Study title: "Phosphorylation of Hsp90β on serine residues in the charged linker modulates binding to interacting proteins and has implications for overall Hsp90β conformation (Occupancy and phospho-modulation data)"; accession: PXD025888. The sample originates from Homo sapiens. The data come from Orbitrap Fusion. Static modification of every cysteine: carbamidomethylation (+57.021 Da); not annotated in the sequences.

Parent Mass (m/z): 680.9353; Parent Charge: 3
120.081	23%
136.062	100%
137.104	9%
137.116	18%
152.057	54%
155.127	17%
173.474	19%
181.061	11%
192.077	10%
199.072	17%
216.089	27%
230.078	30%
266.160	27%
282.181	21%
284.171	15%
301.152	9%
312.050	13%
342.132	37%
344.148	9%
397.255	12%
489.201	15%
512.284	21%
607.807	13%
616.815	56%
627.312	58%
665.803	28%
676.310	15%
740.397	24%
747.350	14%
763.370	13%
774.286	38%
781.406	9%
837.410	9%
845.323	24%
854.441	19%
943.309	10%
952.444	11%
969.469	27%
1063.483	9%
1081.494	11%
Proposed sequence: K[Label:13C(6)15N(2)]ET[Phospho]ES[Phospho]EAEDNLDDLEK[Label:13C(6)15N(2)]
How sure: very strong
Backbone bonds with an ion: 10 of 15
Protein's organism: Homo sapiens
Measured neutral mass: 2039.784 Da
Residues whose order the peaks leave open: K1-E2, T3-A7
Marked peaks:
120.081	23% (?)
136.062	100% (?)
137.104	9% (?)
137.116	18% (y1-H2O)
152.057	54% (?)
155.127	17% (y1)
173.474	19% (?)
181.061	11% (?)
192.077	10% (?)
199.072	17% (?)
216.089	27% (?)
230.078	30% (?)
266.160	27% (b2)
282.181	21% (?)
284.171	15% (y2)
301.152	9% (?)
312.050	13% (?)
342.132	37% (?)
344.148	9% (LDD internal)
397.255	12% (y3)
489.201	15% (?)
512.284	21% (y4)
607.807	13% (?)
616.815	56% (?)
627.312	58% (y5)
665.803	28% (?)
676.310	15% (?)
740.397	24% (y6)
747.350	14% (?)
763.370	13% (?)
774.286	38% (b6-H3PO4)
781.406	9% (?)
837.410	9% (y7-NH3)
845.323	24% (b7-H3PO4)
854.441	19% (y7)
943.309	10% (b7)
952.444	11% (y8-NH3)
969.469	27% (y8)
1063.483	9% (?)
1081.494	11% (y9-NH3)